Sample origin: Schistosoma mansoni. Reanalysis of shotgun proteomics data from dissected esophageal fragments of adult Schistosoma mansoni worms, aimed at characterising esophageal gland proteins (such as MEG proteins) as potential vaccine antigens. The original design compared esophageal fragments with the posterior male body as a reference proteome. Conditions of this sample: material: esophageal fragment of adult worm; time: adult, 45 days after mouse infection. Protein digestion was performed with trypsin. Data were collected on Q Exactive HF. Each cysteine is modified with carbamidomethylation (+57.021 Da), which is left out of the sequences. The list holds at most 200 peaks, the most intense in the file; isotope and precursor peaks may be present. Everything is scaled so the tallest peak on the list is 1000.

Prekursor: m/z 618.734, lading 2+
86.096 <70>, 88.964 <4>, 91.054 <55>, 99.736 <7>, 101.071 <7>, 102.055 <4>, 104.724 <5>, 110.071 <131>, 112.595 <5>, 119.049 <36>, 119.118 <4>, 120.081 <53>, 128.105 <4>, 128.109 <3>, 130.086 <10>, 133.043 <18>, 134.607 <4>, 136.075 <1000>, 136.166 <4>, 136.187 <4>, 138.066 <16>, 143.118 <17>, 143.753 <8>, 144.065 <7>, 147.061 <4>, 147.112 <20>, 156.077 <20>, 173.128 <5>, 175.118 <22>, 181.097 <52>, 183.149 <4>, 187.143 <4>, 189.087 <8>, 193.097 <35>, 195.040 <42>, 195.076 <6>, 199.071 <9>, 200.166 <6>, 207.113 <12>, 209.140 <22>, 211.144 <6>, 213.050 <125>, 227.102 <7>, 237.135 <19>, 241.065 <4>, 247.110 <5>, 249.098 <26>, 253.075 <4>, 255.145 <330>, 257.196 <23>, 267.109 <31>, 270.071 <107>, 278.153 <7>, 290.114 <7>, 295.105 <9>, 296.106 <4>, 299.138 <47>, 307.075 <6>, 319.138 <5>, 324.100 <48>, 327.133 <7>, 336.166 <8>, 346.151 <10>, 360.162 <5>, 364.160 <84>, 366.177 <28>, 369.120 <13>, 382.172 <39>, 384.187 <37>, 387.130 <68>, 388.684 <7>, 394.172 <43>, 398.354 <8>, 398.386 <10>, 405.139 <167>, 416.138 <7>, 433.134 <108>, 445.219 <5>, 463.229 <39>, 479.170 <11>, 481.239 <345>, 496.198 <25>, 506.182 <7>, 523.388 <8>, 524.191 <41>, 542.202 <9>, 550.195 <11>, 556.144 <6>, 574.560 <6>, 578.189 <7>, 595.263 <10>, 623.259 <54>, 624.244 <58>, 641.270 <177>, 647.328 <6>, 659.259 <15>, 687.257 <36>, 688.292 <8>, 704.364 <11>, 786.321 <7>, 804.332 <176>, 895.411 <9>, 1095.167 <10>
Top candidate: DN[-17.0265]GYYCPEHV
Est. probability: 0.75
Alternative assignments: something else (prob. 0.25)
Annotation: 136.075 -> immonium Y; 481.239 -> y4+; 255.145 -> y2+; 641.270 -> y5+; 804.332 -> y6+; 405.139 -> a4+; 110.071 -> immonium H; 213.050 -> b2+; 433.134 -> b4+; 270.071 -> b3+; 364.160 -> int PEH; 387.130 -> int CPE; 623.259 -> y5-H2O+; 324.100 -> int YC; 299.138 -> int YY-CO; 195.040 -> b2-H2O+; 524.191 -> int CPEH; 463.229 -> y4-H2O+; 384.187 -> y3+; 267.109 -> int EH; 366.177 -> y3-H2O+; 249.098 -> int EH-H2O; 237.135 -> y2-H2O+; 133.043 -> immonium C(cam); 369.120 -> int CPE-H2O; 550.195 -> int YCPE; 346.151 -> int PEH-H2O; 578.189 -> b5-H2O+; 786.321 -> y6-H2O+; 227.102 -> int PE; 327.133 -> int YY; 296.106 -> int YC-CO; 102.055 -> immonium E